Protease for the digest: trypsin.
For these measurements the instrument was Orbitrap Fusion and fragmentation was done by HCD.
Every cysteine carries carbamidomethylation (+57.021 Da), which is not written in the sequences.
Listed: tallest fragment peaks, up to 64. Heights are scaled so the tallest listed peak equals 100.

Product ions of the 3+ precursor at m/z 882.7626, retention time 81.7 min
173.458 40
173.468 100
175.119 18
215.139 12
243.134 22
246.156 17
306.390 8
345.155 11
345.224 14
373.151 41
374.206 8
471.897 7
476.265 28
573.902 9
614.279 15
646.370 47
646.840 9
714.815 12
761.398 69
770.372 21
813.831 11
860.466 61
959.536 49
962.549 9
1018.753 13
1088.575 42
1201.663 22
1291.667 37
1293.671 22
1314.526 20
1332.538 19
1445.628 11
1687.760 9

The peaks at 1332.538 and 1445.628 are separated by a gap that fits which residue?
The residue mass of leucine or isoleucine (L/I) is 113.084, which matches the gap of 113.090.

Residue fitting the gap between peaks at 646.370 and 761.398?
Spacing 115.028 -> aspartate (D), residue mass 115.027.

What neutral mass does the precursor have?
Take the m/z, subtract 1.00728, multiply what remains by 3, and you get 2645.266 Da.

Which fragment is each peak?
175.119 y1 +R, 246.156 y2 +A, 345.224 y3 +V, 476.265 y4 +M, 646.370 y6 +GI, 761.398 y7 +D, 860.466 y8 +V, 959.536 y9 +V, 1088.575 y10 +E, 1201.663 y11 +L, 243.134 b2 +IE, 614.279 b5 +NQE, 770.372 b7 +GV, 1332.538 b12, 1445.628 b13 +I, 1687.760 b15 +LE, 1314.526 b12-H2O, 215.139 a2

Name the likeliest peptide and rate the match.
IENQEGVDNMDSILEVVDGIMVAR (0.99)

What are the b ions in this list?
b2, b5, b7, b12, b13 and b15.